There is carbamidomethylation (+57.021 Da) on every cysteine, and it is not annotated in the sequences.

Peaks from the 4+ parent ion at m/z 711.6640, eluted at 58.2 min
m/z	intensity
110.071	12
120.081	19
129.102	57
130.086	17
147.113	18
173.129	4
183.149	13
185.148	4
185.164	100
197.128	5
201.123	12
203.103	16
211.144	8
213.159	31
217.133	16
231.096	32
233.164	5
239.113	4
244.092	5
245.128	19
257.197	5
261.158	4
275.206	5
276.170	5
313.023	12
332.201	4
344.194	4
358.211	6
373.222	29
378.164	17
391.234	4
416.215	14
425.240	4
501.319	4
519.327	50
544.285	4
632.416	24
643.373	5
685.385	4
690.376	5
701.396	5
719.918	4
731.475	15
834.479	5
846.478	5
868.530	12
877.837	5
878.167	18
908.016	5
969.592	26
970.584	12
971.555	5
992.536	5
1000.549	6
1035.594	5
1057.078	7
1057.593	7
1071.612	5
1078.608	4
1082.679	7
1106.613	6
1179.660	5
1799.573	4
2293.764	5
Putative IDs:
* LVTEFLAKKFDLDQLITHVLPFKK, probability 99%
Formula: C137H219N31O34 | Precursor mass error: -3.2 ppm | Share of listed intensity explained: 81% | Backbone bonds with an ion: 12 of 23 | From protein: All-trans-retinol dehydrogenase [NAD(+)] ADH7 (ADH7, P40394) | Position in protein: 343-366 | Species: Homo sapiens | Residues whose order the peaks leave open: L1-V2, T3-A7, K9-L12, D13-L15, P21-F22
Explained peaks:
147.11 → y1
275.21 → y2
519.33 → y4
632.42 → y5
731.48 → y6
868.53 → y7
969.59 → y8
1082.68 → y9
719.92 → y12²⁺
971.56 → y16²⁺
1035.59 → y17²⁺
877.84 → y22³⁺
213.16 → b2
1057.08 → b18²⁺
1106.61 → b19²⁺
129.10 → y1-H2O
130.09 → y1-NH3
257.20 → y2-H2O
501.32 → y4-H2O
425.24 → b4-H2O
685.39 → b6-H2O
185.16 → a2
173.13 → internal VT-CO
183.15 → internal LP-CO
201.12 → internal VT
203.10 → internal TE-CO
211.14 → internal LP
217.13 → internal PF-CO
231.10 → internal TE
233.16 → internal FL-CO
239.11 → internal TH
244.09 → internal DQ
245.13 → internal PF
261.16 → internal FL
276.17 → internal KF
358.21 → internal LPF
373.22 → internal PFK
378.16 → internal TEF
110.07 → H immonium
120.08 → F immonium

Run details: Origin (species): Homo sapiens. Proteins were digested with trypsin. Acquired with HCD fragmentation.